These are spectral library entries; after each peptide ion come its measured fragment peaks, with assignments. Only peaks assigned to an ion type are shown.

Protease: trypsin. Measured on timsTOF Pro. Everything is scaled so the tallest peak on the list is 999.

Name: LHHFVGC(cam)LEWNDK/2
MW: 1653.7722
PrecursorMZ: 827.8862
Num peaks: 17
251.151 513 b2
359.156 208 y3-NH3
388.203 558 b3
562.256 325 y4
634.341 664 b5
674.279 145 y5-NH3
691.305 151 y5
691.364 196 b6
702.814 999 y11^2
754.842 168 b12^2
771.348 276 y12^2
804.377 161 y6
818.887 227 precursor-H2O^2
819.376 392 precursor-NH3^2
964.482 358 b8
1021.429 233 y8
1120.498 276 y9
How sure: 99%

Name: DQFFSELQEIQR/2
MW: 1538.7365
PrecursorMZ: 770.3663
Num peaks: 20
244.089 195 b2
391.156 555 b3
416.260 186 y3
510.227 66 a4
538.223 140 b4
545.299 268 y4
575.294 38 y9^2
575.791 40 y9^2 isotope
625.258 65 b5
673.356 506 y5
737.274 108 b6-NH3
786.439 391 y6
849.365 55 b7-H2O
867.370 47 b7
915.483 395 y7
984.509 138 y8-H2O
985.484 170 y8-NH3
1002.510 999 y8
1149.586 280 y9
1296.653 129 y10
How sure: 99%

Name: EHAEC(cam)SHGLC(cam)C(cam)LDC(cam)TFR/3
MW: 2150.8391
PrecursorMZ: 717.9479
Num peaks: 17
249.093 137 b2-H2O
426.147 82 b7^2
511.207 60 b9^2
566.216 58 y8^2
591.219 152 b10^2
651.266 61 y10^2
711.941 999 precursor-H2O^3
712.260 78 precursor-NH3^3
719.803 88 y11^2
754.303 71 y12-H2O^2
811.380 73 y6
843.322 158 y13^2
899.345 61 y14-NH3^2
907.847 122 y14^2
943.368 692 y15^2
971.379 70 y7
1011.889 60 y16^2
How sure: 99%